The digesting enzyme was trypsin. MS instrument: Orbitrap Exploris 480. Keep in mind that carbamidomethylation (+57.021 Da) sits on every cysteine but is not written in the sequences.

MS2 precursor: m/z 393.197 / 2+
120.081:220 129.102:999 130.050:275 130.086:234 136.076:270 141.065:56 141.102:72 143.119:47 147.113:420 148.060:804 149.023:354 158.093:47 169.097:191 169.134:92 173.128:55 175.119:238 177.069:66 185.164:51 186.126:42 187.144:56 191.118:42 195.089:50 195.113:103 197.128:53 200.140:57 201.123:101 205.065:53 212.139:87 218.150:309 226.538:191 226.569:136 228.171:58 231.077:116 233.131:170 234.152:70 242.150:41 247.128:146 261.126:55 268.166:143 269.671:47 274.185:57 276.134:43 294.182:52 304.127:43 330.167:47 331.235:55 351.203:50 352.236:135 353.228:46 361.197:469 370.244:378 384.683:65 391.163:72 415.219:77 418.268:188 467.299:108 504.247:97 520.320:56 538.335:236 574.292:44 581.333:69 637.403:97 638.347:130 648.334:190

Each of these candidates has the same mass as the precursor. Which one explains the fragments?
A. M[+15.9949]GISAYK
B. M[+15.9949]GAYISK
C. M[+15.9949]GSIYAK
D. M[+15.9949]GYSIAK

Best fit: D
b and y ions matched to peaks: 4 for A, 4 for B, 5 for C and 7 for D.

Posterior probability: 0.99
Explained peaks:
129.10: y1-H2O
130.09: y1-NH3
136.08: immonium Y
141.07: b2-CH4SO
147.11: y1
177.07: a2
200.14: y2-H2O
201.12: y2-NH3
205.07: b2
218.15: y2
331.24: y3
361.20: parent-CH4SO²⁺
384.68: parent-NH3²⁺
391.16: b4-CH4SO
418.27: y4
504.25: b5-CH4SO
581.33: y5
638.35: y6